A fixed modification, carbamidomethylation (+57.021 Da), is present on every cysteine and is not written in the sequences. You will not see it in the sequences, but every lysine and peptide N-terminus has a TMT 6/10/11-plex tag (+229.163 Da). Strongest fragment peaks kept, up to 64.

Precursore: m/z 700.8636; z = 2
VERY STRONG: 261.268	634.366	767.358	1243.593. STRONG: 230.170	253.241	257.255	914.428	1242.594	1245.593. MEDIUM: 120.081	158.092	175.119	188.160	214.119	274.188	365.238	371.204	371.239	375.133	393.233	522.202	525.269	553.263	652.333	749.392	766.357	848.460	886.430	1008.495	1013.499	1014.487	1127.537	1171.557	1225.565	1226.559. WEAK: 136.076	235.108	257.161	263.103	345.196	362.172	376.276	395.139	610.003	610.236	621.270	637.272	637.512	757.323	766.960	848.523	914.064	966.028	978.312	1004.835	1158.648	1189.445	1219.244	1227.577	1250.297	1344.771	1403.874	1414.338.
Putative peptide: YCVDFVNVR [secure]
Molecular formula: C60[13C]4H98N15[15N]O17S; Monoisotopic mass: 1399.7121 Da; Error: +0.4 ppm; Backbone bonds with an ion: 8 of 8; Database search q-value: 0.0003; Source protein: Transporter (MGAL_10B032290, A0A8B6HIQ2); Order taken from the database: none
Fragment ions: 120.081 [immonium F]; 136.076 [immonium Y]; 158.092 [y1-NH3]; 175.119 [y1]; 230.170 [intact tag]; 257.161 [y2-NH3]; 274.188 [y2]; 362.172 [int. VDF]; 365.238 [a1]; 371.204 [y3-NH3]; 375.133 [int. CVD]; 393.233 [b1]; 522.202 [int. CVDF]; 525.269 [a2]; 553.263 [b2]; 634.366 [y5]; 652.333 [b3]; 749.392 [y6]; 767.358 [b4]; 848.460 [y7]; 886.430 [a5]; 914.428 [b5]; 1008.495 [y8]; 1013.499 [b6]; 1127.537 [b7]

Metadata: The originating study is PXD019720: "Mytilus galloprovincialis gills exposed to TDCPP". The sample analysed here came from Mytilus galloprovincialis. Sample conditions: run type: fraction series; material: gills; mixed conditions: control, solvent control (acetone) and TDCPP 10 µg/L at 7 and 28 days; extract: high pH reversed-phase peptide fraction; fraction: fraction 5. Protease used: trypsin. MS/MS acquired on LTQ Orbitrap Elite.